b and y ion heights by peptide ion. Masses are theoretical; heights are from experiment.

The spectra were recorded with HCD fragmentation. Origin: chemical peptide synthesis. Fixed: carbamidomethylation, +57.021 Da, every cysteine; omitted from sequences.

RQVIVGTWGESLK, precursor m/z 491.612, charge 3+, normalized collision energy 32
147.113 <160> "y(1)";
249.163 <20> "b(4)^2";
260.197 <60> "y(2)";
267.150 <60> "y(5)^2";
285.167 <170> "b(2)";
347.229 <150> "y(3)";
360.190 <30> "y(6)^2";
384.235 <790> "b(3)";
476.271 <60> "y(4)";
497.319 <1000> "b(4)";
533.293 <640> "y(5)";
596.388 <300> "b(5)";
653.409 <280> "b(6)";
719.372 <400> "y(6)";
754.457 <200> "b(7)";
820.420 <80> "y(7)";
877.441 <330> "y(8)";
976.510 <110> "y(9)"

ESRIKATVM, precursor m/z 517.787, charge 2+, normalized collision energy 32
150.058 <860> "y(1)";
249.127 <640> "y(2)";
343.203 <140> "b(6)^2";
373.183 <320> "b(3)";
393.727 <550> "b(7)^2";
443.261 <610> "b(8)^2";
453.265 <430> "y(8)^2";
486.267 <380> "b(4)";
614.362 <960> "b(5)";
685.399 <860> "b(6)";
786.447 <1000> "b(7)";
885.515 <300> "b(8)"

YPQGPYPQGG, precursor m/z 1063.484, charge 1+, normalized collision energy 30
261.119 <110> "y(3)";
358.172 <1000> "y(4)";
389.182 <70> "b(3)";
446.203 <130> "b(4)";
521.235 <80> "y(5)";
543.256 <240> "b(5)";
618.288 <170> "y(6)";
675.310 <340> "y(7)";
706.320 <500> "b(6)";
803.368 <80> "y(8)";
900.421 <230> "y(9)";
931.431 <110> "b(8)";
988.452 <30> "b(9)"

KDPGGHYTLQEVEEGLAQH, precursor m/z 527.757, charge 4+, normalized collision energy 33
156.077 <1000> "y(1)";
234.632 <40> "y(4)^2";
244.129 <300> "b(2)";
263.143 <20> "y(5)^2";
284.135 <140> "y(2)";
296.646 <10> "b(6)^2";
355.172 <510> "y(3)";
366.517 <20> "b(10)^3";
378.177 <40> "b(7)^2";
409.532 <20> "b(11)^3";
428.701 <270> "b(8)^2";
455.225 <20> "b(5)";
468.257 <100> "y(4)";
485.243 <280> "b(9)^2";
525.278 <430> "y(5)";
549.272 <620> "b(10)^2";
585.285 <20> "b(16)^3";
592.284 <90> "b(6)";
613.794 <920> "b(11)^2";
654.321 <290> "y(6)";
663.328 <150> "b(12)^2";
727.849 <70> "b(13)^2";
755.347 <40> "b(7)";
783.363 <210> "y(7)";
820.881 <20> "b(15)^2";
856.395 <50> "b(8)";
882.432 <20> "y(8)";
969.479 <70> "b(9)";
1097.537 <20> "b(10)";
1226.580 <10> "b(11)"

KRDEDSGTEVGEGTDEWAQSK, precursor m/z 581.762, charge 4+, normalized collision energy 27
147.113 <100> "y(1)";
234.145 <350> "y(2)";
310.164 <183> "y(5)^2";
322.654 <67> "b(5)^2";
362.203 <233> "y(3)";
366.170 <33> "b(6)^2";
374.685 <17> "y(6)^2";
400.230 <33> "b(3)";
432.198 <67> "y(7)^2";
433.241 <850> "y(4)";
435.197 <33> "b(12)^3";
445.204 <117> "b(8)^2";
454.204 <67> "b(13)^3";
482.722 <67> "y(8)^2";
487.887 <83> "b(14)^3";
509.725 <800> "b(9)^2";
511.233 <100> "y(9)^2";
559.260 <650> "b(10)^2";
587.770 <600> "b(11)^2";
604.265 <17> "y(11)^2";
619.320 <1000> "y(5)";
631.270 <67> "b(17)^3";
644.300 <117> "b(5)";
652.292 <717> "b(12)^2";
653.799 <67> "y(12)^2";
680.802 <467> "b(13)^2";
731.332 <267> "b(6)";
748.362 <417> "y(6)";
788.353 <50> "b(7)";
788.840 <550> "b(15)^2";
853.361 <667> "b(16)^2";
863.389 <600> "y(7)";
889.401 <50> "b(8)";
946.401 <100> "b(17)^2";
964.437 <117> "y(8)";
981.919 <33> "b(18)^2";
1018.444 <83> "b(9)";
1021.458 <200> "y(9)";
1117.512 <67> "b(10)";
1207.523 <33> "y(11)"

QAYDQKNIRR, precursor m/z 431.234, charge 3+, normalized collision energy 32
175.119 <360> "y(1)";
200.103 <30> "b(2)";
222.656 <20> "y(3)^2";
279.677 <70> "y(4)^2";
331.220 <20> "y(2)";
343.725 <180> "y(5)^2";
407.754 <1000> "y(6)^2";
444.304 <20> "y(3)";
465.267 <910> "y(7)^2";
546.799 <850> "y(8)^2";
558.347 <40> "y(4)";
559.291 <50> "b(9)^2";
582.318 <270> "y(9)^2"

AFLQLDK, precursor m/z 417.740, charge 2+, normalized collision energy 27
147.113 <380> "y(1)";
219.113 <300> "b(2)";
262.140 <120> "y(2)";
308.687 <50> "y(5)^2";
332.197 <30> "b(3)";
375.224 <230> "y(3)";
382.221 <60> "y(6)^2";
503.282 <230> "y(4)";
616.366 <1000> "y(5)";
763.435 <130> "y(6)"

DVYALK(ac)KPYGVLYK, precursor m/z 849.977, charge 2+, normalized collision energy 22
147.113 <120> "y(1)";
215.103 <80> "b(2)";
310.176 <330> "y(2)";
378.166 <220> "b(3)";
423.260 <230> "y(3)";
449.203 <450> "b(4)";
522.329 <30> "y(4)";
562.287 <320> "b(5)";
569.337 <80> "y(9)^2";
589.316 <20> "b(10)^2";
625.879 <150> "y(10)^2";
638.850 <140> "b(11)^2";
661.398 <410> "y(11)^2";
695.392 <130> "b(12)^2";
732.393 <520> "b(6)";
742.413 <20> "y(6)";
742.929 <710> "y(12)^2";
776.924 <50> "b(13)^2";
792.463 <340> "y(13)^2";
839.466 <1000> "y(7)";
860.488 <90> "b(7)";
967.561 <630> "y(8)";
1120.604 <50> "b(9)";
1137.667 <460> "y(9)";
1177.625 <20> "b(10)";
1250.751 <240> "y(10)";
1276.694 <160> "b(11)";
1321.788 <120> "y(11)";
1389.778 <240> "b(12)";
1552.841 <90> "b(13)"

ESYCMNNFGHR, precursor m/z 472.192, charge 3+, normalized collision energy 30
156.593 <20> "y(2)^2";
175.119 <440> "y(1)";
217.082 <120> "b(2)";
258.638 <70> "y(4)^2";
312.178 <190> "y(2)";
315.659 <90> "y(5)^2";
369.199 <1000> "y(3)";
372.680 <260> "y(6)^2";
438.201 <440> "y(7)^2";
516.268 <560> "y(4)";
518.216 <680> "y(8)^2";
599.748 <210> "y(9)^2";
630.311 <420> "y(5)";
744.354 <790> "y(6)";
875.394 <370> "y(7)";
1035.425 <40> "y(8)"

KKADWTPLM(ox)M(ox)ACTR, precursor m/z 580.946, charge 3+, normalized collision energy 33
129.102 <1000> "b(2)^2";
175.119 <410> "y(1)";
218.602 <20> "y(3)^2";
257.197 <140> "b(2)";
276.167 <130> "y(2)";
315.174 <50> "b(5)^2";
327.639 <60> "y(5)^2";
328.234 <60> "b(3)";
365.698 <90> "b(6)^2";
401.156 <230> "y(6)^2";
414.224 <270> "b(7)^2";
436.197 <410> "y(3)";
443.261 <130> "b(4)";
457.698 <60> "y(7)^2";
470.766 <120> "b(8)^2";
506.225 <800> "y(8)^2";
507.234 <770> "y(4)";
556.748 <60> "y(9)^2";
617.802 <30> "b(10)^2";
629.341 <120> "b(5)";
654.270 <520> "y(5)";
730.388 <520> "b(6)";
801.305 <440> "y(6)";
914.389 <110> "y(7)";
940.525 <110> "b(8)";
1011.442 <140> "y(8)"